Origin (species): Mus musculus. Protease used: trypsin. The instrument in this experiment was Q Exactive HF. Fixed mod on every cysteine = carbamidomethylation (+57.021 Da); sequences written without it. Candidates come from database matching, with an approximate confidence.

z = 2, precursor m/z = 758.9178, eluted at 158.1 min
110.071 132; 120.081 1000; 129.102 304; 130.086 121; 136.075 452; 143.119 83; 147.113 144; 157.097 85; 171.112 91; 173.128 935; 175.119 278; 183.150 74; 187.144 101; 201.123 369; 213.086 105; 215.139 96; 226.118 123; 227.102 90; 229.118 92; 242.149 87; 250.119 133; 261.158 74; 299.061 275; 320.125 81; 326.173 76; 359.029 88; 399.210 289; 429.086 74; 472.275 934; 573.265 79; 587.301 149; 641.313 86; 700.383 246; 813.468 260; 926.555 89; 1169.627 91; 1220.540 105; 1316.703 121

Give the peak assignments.
- imm(F), 120.081
- a2, 173.128
- y4, 472.275
- b2, 201.123
- y1-H2O, 129.102
- y7, 813.468
- y6, 700.383
- y5, 587.301
- y1, 147.113
- y1-NH3, 130.086
- y12, 1316.703
- DP internal, 213.086
- ID internal, 229.118
- y11, 1169.627
- y8, 926.555
- FGD internal, 320.125
- b6-H2O, 573.265
- IF internal, 261.158

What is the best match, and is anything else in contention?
{"SIFGDALLIDPLDK": "99%"}

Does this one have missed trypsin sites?
No, none.

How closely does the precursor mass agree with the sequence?
The error is +1.7 ppm relative to the theoretical m/z of 758.9165.